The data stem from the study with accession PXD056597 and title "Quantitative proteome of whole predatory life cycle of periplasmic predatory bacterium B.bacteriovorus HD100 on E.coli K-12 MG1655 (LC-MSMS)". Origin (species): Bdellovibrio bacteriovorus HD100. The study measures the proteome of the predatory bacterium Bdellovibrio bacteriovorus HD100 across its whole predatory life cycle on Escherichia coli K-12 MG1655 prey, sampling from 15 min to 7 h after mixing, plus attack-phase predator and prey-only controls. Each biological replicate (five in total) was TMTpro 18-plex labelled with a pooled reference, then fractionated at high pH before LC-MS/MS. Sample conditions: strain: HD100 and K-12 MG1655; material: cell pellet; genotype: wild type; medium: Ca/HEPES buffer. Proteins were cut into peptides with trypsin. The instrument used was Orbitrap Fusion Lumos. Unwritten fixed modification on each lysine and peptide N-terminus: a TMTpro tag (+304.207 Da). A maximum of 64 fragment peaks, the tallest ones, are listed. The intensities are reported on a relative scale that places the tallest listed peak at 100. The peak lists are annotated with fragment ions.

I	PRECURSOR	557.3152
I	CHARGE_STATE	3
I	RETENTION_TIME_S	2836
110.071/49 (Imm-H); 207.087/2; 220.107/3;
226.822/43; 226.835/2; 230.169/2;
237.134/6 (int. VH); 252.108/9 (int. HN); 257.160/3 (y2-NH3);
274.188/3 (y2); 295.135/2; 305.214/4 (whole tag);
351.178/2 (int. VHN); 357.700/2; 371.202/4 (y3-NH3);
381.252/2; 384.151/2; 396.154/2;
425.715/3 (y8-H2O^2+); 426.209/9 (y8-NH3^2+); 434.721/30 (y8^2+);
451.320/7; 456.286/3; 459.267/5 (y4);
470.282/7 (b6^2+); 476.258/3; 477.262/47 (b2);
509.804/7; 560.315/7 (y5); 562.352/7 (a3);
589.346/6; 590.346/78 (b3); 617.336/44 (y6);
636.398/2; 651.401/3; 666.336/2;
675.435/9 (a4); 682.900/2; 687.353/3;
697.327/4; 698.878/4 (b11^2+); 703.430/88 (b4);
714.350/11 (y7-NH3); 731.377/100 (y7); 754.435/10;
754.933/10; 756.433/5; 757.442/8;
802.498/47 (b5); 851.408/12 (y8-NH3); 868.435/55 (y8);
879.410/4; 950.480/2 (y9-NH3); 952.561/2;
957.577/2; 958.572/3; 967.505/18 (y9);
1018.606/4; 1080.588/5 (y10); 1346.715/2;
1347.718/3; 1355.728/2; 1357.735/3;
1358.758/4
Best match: GDLLVHNGTANVR
Confidence in the match: very high
Runners-up: n/a
Modified residues: only the fixed ones
Mass error: +0.3 ppm
Share of listed intensity explained: 80%
Cleavages seen: 9 of 12
Source protein: Cell wall surface anchor family protein (Bd3182, Q6MIH5)
Location: 462-474